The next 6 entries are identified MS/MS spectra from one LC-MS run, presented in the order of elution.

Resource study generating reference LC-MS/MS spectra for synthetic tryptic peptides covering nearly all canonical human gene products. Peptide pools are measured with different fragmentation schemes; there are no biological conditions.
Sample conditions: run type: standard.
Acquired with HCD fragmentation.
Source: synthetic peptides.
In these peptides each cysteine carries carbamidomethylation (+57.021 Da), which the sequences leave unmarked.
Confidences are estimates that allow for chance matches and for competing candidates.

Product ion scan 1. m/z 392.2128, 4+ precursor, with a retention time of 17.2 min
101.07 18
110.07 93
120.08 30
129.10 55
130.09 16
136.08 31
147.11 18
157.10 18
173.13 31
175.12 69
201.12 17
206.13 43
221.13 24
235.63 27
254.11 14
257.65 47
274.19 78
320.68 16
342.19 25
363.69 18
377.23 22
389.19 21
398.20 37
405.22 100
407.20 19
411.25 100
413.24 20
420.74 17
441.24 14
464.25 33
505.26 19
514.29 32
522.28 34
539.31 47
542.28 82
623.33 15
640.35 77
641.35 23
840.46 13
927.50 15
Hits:
1. TFRHPSSLTQHVR (prob. 99%)
Mods: none
Observed mass: 1564.822 Da
Explained peaks:
175.12  y1 +R
274.19  y2 +V
411.25  y3 +H
206.13  y3^2+
539.31  y4 +Q
640.35  y5 +T
320.68  y5^2+
840.46  y7 +SL
420.74  y7^2+
927.50  y8 +S
464.25  y8^2+
342.19  y9^3+ +P
405.22  b3 +TFR
542.28  b4 +H
363.69  b6^2+ +PS
407.20  b7^2+ +S
522.28  y4-NH3
623.33  y5-NH3
398.20  b7-H2O^2+
505.26  b9-H2O^2+
221.13  a2
514.29  a4
173.13  int. SL-CO
201.12  int. SL
441.24  int. FRH
101.07  immonium Q
110.07  immonium H
120.08  immonium F

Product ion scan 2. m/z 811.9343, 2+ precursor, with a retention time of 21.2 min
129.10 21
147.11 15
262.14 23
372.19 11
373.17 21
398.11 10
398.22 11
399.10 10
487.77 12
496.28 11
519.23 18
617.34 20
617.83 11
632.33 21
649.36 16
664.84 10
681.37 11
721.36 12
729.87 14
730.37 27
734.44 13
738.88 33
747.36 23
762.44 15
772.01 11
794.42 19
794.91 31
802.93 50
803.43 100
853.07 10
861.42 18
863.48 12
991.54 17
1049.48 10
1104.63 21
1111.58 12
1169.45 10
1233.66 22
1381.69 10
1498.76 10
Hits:
1. QLNRHLTQLEQDK (prob. 99%)
Mods: none
Observed mass: 1621.854 Da
Explained peaks:
147.11  y1 +K
262.14  y2 +D
519.23  y4 +EQ
632.33  y5 +L
861.42  y7 +TQ
1111.58  y9 +HL
649.36  b5
762.44  b6 +L
863.48  b7 +T
991.54  b8 +Q
496.28  b8^2+
1104.63  b9 +L
1233.66  b10 +E
617.34  b10^2+
681.37  b11^2+ +Q
738.88  b12^2+ +D
129.10  y1-H2O
372.19  y3-H2O
373.17  y3-NH3
729.87  b12-H2O^2+
730.37  b12-NH3^2+
734.44  a6
802.93  p-H2O^2+
803.43  p-NH3^2+

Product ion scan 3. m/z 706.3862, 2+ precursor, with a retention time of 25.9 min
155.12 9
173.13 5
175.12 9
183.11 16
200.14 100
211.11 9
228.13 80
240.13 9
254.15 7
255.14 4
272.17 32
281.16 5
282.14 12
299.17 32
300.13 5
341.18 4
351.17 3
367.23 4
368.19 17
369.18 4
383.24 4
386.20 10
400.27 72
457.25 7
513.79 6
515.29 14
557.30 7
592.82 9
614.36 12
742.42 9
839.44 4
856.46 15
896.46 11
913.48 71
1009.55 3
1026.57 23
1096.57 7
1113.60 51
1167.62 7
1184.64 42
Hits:
1. NLASLGNQVDKPR (prob. 99%)
Mods: none
Observed mass: 1410.758 Da
Explained peaks:
175.12  y1 +R
272.17  y2 +P
400.27  y3 +K
515.29  y4 +D
614.36  y5 +V
742.42  y6 +Q
856.46  y7 +N
913.48  y8 +G
457.25  y8^2+
1026.57  y9 +L
513.79  y9^2+
1113.60  y10 +S
557.30  y10^2+
1184.64  y11 +A
592.82  y11^2+
228.13  b2 +NL
299.17  b3 +A
386.20  b4 +S
255.14  y2-NH3
383.24  y3-NH3
839.44  y7-NH3
896.46  y8-NH3
1009.55  y9-NH3
1096.57  y10-NH3
1167.62  y11-NH3
211.11  b2-NH3
281.16  b3-H2O
282.14  b3-NH3
368.19  b4-H2O
369.18  b4-NH3
200.14  a2
300.13  int. GNQ
341.18  int. DKP

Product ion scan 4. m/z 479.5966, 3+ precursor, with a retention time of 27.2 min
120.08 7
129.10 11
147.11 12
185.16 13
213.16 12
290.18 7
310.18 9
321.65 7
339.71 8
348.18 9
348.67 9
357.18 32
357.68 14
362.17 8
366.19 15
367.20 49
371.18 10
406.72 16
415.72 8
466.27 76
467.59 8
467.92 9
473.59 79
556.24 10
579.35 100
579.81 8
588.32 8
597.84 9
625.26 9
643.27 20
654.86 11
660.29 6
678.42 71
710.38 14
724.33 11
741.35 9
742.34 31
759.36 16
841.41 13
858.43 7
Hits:
1. QNSKDSVVLVGYK (prob. 99%)
Mods: none
Observed mass: 1435.768 Da
Explained peaks:
147.11  y1 +K
310.18  y2 +Y
367.20  y3 +G
466.27  y4 +V
579.35  y5 +L
290.18  y5^2+
678.42  y6 +V
339.71  y6^2+
597.84  y11^2+
654.86  y12^2+ +N
660.29  b6
759.36  b7 +V
858.43  b8 +V
129.10  y1-H2O
556.24  b5-NH3
643.27  b6-NH3
321.65  b6-H2O^2+
741.35  b7-H2O
742.34  b7-NH3
371.18  b7-H2O^2+
841.41  b8-NH3
473.59  p-H2O^3+
185.16  int. VL-CO
213.16  int. VL

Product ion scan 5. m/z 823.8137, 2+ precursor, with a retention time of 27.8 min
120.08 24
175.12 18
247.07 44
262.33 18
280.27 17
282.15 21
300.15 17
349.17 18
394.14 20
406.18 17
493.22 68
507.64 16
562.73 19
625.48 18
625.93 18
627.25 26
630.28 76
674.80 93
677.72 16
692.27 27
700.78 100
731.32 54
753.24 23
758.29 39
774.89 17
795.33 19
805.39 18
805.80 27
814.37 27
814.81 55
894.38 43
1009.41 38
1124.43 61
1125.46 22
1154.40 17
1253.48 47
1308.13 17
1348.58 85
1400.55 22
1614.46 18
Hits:
1. MDFEDDYTHSACR (prob. 99%)
Mods: only the fixed ones
Observed mass: 1645.613 Da
Explained peaks:
175.12  y1 +R
406.18  y3 +AC
493.22  y4 +S
630.28  y5 +H
731.32  y6 +T
894.38  y7 +Y
1009.41  y8 +D
1124.43  y9 +D
562.73  y9^2+
1253.48  y10 +E
627.25  y10^2+
1400.55  y11 +F
700.78  y11^2+
758.29  y12^2+ +D
247.07  b2 +MD
394.14  b3 +F
753.24  b6 +EDD
1154.40  b9 +YTH
692.27  y11-NH3^2+
814.81  p-H2O^2+
120.08  immonium F

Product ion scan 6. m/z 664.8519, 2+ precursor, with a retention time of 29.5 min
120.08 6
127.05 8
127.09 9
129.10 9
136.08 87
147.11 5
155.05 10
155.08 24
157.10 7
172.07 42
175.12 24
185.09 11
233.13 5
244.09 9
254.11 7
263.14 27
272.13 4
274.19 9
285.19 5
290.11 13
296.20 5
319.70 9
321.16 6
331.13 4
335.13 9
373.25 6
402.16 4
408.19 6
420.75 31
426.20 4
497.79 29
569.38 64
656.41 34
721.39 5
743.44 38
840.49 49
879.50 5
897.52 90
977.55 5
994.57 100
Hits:
1. GNYPGPSSPVVVR (prob. 99%)
Mods: none
Observed mass: 1327.689 Da
Explained peaks:
175.12  y1 +R
274.19  y2 +V
373.25  y3 +V
569.38  y5 +PV
656.41  y6 +S
743.44  y7 +S
840.49  y8 +P
420.75  y8^2+
897.52  y9 +G
994.57  y10 +P
497.79  y10^2+
172.07  b2 +GN
335.13  b3 +Y
319.70  y6-H2O^2+
879.50  y9-H2O
977.55  y10-NH3
155.05  b2-NH3
127.09  int. PG-CO
155.08  int. PG
157.10  int. PS-CO
185.09  int. PS
254.11  int. PSS-H2O
272.13  int. PSS
296.20  int. PVV
426.20  int. PGPSS
136.08  immonium Y